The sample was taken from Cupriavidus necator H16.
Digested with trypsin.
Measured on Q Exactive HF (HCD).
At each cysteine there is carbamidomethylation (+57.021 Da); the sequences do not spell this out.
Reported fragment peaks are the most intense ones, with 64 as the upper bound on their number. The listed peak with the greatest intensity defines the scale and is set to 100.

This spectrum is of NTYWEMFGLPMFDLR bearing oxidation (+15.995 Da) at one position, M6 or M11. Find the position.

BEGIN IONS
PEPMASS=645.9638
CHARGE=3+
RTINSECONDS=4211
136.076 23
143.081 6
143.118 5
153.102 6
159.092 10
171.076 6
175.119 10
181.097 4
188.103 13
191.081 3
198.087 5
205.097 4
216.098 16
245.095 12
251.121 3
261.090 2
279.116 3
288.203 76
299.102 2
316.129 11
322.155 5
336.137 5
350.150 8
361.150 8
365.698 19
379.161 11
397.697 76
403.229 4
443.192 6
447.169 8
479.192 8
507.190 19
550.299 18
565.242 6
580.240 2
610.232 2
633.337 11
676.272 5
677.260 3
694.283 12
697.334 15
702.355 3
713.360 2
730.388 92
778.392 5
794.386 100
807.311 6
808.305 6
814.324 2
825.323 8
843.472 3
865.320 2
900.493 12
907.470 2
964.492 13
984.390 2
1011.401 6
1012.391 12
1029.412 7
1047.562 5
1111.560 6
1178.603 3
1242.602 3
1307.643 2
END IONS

M11 is the site: NTYWEMFGLPM[Oxidation]FDLR. The assignment to M11 agrees with y(6)^2 at 397.697, y(5) at 697.334 and y(6) at 794.386, while the assignment to M6 does not.

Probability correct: 99%
Interpreted peaks:
794.39,y(6)
730.39,y(6)-CH4SO
397.70,y(6)^2
288.20,y(2)
136.08,immonium Y
507.19,PM[Oxidation]FD internal
365.70,y(6)-CH4SO^2
550.30,y(4)
216.10,b(2)
697.33,y(5)
964.49,y(8)
188.10,a(2)
245.10,PM[Oxidation] internal
1012.39,b(8)-NH3
900.49,y(8)-CH4SO
694.28,b(5)
316.13,WE internal
633.34,y(5)-CH4SO
379.16,b(3)
159.09,immonium W
175.12,y(1)
350.15,YW internal
361.15,b(3)-H2O
479.19,YWE internal
825.32,b(6)
447.17,WEM internal
1029.41,b(8)
807.31,b(6)-H2O
1011.40,b(8)-H2O
565.24,b(4)
1111.56,y(9)
198.09,b(2)-H2O
1047.56,y(9)-CH4SO
322.16,YW-CO internal
336.14,MFG internal
676.27,b(5)-H2O
403.23,y(3)
205.10,FG internal
1178.60,y(10)-CH4SO
1242.60,y(10)
677.26,b(5)-NH3
251.12,MF-CO internal
843.47,y(7)-CH4SO
279.12,MF internal
610.23,YWEM internal
907.47,y(7)
1307.64,y(11)-CH4SO
580.24,TYWE internal
261.09,EM internal